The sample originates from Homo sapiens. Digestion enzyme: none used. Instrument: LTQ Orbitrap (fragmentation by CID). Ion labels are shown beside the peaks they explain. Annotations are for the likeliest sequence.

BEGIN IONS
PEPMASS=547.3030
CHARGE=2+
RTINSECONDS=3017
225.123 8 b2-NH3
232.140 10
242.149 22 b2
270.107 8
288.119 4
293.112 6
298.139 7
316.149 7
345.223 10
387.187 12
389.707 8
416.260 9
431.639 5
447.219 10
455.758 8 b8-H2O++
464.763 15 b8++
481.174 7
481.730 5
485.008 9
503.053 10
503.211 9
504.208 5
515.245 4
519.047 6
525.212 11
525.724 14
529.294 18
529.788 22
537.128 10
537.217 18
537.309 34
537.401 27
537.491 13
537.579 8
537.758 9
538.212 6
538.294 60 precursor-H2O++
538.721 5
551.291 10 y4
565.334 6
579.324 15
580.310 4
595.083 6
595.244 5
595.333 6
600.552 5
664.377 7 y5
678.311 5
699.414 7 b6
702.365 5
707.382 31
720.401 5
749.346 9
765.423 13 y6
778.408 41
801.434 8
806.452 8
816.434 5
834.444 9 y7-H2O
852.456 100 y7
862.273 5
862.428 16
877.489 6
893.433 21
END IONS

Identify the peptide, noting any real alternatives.
IQSTIRTQF
Estimated confidence: near certain
Next best: none found

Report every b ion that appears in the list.
b2, b6 and b8.

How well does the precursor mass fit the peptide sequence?
-1.2 ppm, based on a calculated m/z of 547.3037.

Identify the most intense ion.
m/z 852.456 is y7: the last 7 residues (STIRTQF), charge 1+.

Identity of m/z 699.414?
m/z 699.414 represents b6, namely the first 6 residues (IQSTIR), charge 1+.